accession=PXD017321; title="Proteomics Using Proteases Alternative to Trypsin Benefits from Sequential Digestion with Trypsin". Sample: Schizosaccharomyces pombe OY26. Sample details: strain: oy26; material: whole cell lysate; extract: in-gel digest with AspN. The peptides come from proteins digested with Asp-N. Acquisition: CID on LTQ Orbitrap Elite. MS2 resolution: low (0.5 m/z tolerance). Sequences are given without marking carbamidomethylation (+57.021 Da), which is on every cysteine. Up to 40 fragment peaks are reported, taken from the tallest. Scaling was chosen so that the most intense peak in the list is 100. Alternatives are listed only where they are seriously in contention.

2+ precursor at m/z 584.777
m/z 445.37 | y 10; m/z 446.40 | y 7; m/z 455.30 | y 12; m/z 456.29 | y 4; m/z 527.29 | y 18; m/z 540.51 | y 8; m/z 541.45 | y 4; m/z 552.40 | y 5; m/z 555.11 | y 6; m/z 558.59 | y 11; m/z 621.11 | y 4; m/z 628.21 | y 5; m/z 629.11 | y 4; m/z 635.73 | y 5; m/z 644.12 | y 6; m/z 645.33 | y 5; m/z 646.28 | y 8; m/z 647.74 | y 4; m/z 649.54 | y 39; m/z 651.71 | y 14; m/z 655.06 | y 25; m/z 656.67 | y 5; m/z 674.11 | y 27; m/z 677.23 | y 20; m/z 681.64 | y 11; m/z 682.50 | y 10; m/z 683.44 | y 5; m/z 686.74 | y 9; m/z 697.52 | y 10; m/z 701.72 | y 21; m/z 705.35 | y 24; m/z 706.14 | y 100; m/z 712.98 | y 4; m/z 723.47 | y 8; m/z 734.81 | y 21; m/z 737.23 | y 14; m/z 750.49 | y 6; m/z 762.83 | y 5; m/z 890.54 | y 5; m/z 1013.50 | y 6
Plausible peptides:
1. DYGKFLSAMH (confidence 99%)
Calculated mass: 1167.5383 Da; Cleavages seen: 6 of 9; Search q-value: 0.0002; Source protein: 26S proteasome regulatory subunit rpn10 (rpn10, O94444); Residues: 68-77; Taxon: Schizosaccharomyces pombe; Residues whose order the peaks leave open: G3-K4, S7-M9
Annotation:
y4 445.37
y9^2 527.29
y5 558.59
y6 705.35
y8 890.54
b9 1013.50